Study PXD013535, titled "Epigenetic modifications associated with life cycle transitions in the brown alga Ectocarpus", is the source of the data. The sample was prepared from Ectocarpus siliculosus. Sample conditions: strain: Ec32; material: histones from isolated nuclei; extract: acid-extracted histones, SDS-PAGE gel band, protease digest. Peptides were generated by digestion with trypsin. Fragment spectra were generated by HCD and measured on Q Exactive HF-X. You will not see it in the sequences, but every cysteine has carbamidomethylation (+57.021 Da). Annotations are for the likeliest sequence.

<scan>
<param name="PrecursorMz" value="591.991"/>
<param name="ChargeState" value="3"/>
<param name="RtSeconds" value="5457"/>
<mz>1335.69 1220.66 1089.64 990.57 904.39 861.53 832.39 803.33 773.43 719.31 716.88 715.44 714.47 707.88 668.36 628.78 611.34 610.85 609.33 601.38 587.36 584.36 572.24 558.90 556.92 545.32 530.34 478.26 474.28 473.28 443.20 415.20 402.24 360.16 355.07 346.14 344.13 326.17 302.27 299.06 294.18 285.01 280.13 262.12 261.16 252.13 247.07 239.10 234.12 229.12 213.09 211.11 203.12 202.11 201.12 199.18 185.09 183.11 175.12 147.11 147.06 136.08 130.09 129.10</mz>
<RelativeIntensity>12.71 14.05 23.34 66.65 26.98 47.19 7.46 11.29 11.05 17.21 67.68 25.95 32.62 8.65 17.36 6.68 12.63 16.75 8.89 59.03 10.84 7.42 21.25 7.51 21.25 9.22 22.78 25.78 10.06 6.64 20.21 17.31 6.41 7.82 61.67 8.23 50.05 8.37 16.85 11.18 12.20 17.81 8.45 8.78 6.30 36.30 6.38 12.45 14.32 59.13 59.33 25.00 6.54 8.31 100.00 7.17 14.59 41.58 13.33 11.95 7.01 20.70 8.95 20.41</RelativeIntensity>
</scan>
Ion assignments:
- y1 +K, 147.11
- y4 +NLR, 530.34
- y5 +A, 601.38
- y6 +I, 714.47
- y7 +F, 861.53
- y8 +E, 990.57
- y9 +V, 1089.64
- y9(2+), 545.32
- y10 +M, 1220.66
- y10(2+), 610.85
- y11 +D, 1335.69
- y11(2+), 668.36
- y12(2+) +P, 716.88
- y12(3+), 478.26
- y13(2+) +L, 773.43
- b2 +EV, 229.12
- y1-H2O, 129.10
- y1-NH3, 130.09
- y5-NH3, 584.36
- y12-H2O(2+), 707.88
- b2-H2O, 211.11
- a2, 201.12
- internal-PD-CO, 185.09
- internal-PD, 213.09
- internal-DM, 247.07
- internal-FI, 261.16
- internal-LPD, 326.17
- internal-PDM, 344.13
- internal-MVE, 360.16
- internal-PDMV, 443.20
- internal-PDMVE, 572.24
- internal-PDMVEF, 719.31
Likeliest peptide: EVLPDMVEFIANLRK 0.99
Explained intensity: 64%
Source protein: Phosphomannomutase (Esi_0315_0030, D7FWW3)
Protein positions: 24-38
Taxon: Ectocarpus siliculosus